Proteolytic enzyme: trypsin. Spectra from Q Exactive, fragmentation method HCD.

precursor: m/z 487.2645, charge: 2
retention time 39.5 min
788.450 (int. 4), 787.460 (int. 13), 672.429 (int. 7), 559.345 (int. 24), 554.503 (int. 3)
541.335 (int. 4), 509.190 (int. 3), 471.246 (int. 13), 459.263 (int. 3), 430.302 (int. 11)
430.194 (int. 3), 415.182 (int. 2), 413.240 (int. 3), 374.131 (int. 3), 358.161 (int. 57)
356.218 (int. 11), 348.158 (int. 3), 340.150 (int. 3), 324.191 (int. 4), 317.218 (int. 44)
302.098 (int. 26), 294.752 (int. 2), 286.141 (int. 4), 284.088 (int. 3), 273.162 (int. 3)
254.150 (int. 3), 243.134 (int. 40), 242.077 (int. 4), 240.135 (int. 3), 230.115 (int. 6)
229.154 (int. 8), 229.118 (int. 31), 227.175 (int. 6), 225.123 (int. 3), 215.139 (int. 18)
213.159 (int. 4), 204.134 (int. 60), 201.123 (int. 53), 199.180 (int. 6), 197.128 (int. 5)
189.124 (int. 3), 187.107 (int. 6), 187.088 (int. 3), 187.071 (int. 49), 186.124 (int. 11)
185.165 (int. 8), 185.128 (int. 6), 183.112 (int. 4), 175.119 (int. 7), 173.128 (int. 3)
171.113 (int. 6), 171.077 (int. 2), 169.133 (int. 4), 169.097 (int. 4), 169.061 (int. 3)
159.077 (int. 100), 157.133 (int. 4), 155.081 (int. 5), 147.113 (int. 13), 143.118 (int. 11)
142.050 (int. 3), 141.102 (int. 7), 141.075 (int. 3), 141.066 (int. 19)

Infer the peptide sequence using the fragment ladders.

Precursor m/z = 487.2645, charge = 2+, neutral mass = 972.514 Da.

y ions: C-terminus first, starting mass water plus a proton (19.018):
y1 147.113: +128.095 = K
y2 204.134: +57.021 = G
y3 317.218: +113.084 = L/I
y4 430.302: +113.084 = L/I
y5 559.345: +129.043 = E
y6 672.429: +113.084 = L/I
y7 787.460: +115.031 = D
Intact peptide (MH+) less the final y ion: 186.06 = maybe W, or A + D, or E + G; order not shown

b ladder, starting at 1.007 for a proton, read from the N-terminus:
b? 187.071: +186.064 = maybe W, or A + D, or E + G; order not shown
b? 302.098: +115.027 = D
b? 415.182: +113.084 = L/I

Partial sequence: [gap 186.064]DLELLGK. Mass does not tell L from I, so L stands for either.

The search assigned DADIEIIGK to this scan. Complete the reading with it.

186.064 = DA (calculated 186.064)
Calculated mass 972.513 Da; observed 972.514 Da.

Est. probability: 99%
Fragment annotation: y1 (147.113), y2 (204.134), y3 (317.218), y4 (430.302), y5 (559.345), y6 (672.429), y7 (787.460), b2 (187.071), b3 (302.098), b4 (415.182), y2-H2O (186.124), y2-NH3 (187.107), y5-H2O (541.335), b2-H2O (169.061), b3-H2O (284.088), a2 (159.077), internal IG-CO (143.118), internal IG (171.113), internal II-CO (199.180), internal DI-CO (201.123), internal IE-CO (215.139), internal IE-H2O (225.123), internal II (227.175), internal DI (229.118), internal IE (243.134), internal DIE-H2O (340.150), internal IEI (356.218), internal DIE (358.161), internal EIIG (413.240), internal DIEI (471.246)